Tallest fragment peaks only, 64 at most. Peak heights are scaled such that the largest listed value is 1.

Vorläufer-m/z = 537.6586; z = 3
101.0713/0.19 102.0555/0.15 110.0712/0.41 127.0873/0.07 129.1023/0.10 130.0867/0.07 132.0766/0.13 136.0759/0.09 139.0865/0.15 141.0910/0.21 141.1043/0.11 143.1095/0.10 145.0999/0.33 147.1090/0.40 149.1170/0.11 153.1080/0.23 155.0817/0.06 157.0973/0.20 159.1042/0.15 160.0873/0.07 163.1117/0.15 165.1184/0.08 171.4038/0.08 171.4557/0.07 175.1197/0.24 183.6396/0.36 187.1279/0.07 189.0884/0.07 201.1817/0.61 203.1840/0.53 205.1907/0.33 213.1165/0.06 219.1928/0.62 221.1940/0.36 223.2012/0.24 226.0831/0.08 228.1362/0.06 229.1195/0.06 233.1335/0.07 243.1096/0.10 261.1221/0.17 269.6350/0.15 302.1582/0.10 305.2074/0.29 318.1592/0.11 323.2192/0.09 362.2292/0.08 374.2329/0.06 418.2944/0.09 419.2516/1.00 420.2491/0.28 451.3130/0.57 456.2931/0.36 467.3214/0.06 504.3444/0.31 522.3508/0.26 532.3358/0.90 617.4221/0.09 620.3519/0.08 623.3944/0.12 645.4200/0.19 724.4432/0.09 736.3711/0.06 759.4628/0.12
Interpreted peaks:
101.07,imm(Q)
305.21,tag ion
419.25,b1
451.31,y1
504.34,a2
522.35,y2
532.34,b2
617.42,a3
623.39,y3
645.42,b3
724.44,y4
759.46,b4
Proposed peptide: (itraq8)-NLINQTTAK(itraq8) [99%]
Bonds covered: 8 of 8
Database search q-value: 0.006
Order taken from the database: none

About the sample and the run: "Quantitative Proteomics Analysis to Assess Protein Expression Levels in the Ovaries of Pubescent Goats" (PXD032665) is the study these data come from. The sample under study is from Capra hircus. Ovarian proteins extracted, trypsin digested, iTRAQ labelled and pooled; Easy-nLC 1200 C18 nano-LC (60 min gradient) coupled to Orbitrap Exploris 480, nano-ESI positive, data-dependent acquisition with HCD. Sample conditions: strain: Anhui white goat; material: ovary; itraq mix: prepubertal and pubertal ovaries. The sample was digested using trypsin.